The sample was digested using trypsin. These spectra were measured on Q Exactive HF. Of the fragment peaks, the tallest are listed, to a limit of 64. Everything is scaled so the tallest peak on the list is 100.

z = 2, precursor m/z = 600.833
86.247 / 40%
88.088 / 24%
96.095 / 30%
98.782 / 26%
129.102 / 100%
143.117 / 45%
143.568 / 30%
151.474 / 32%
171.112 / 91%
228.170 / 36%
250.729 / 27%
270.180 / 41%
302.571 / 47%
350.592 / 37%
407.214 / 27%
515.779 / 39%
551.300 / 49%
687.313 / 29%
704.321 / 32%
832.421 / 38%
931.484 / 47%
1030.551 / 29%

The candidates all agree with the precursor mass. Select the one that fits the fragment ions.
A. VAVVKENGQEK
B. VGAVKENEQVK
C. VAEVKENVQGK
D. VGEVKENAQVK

The answer is A. The matched b and y ions number 8 for A, 1 for B, 4 for C and 1 for D.

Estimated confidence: very strong, 99%
Explained peaks: 129.10 -> y1-H2O, 143.12 -> a2, 171.11 -> b2, 228.17 -> int. VK, 270.18 -> b3, 515.78 -> y9^2+, 551.30 -> y10^2+, 704.32 -> y6, 832.42 -> y7, 931.48 -> y8, 1030.55 -> y9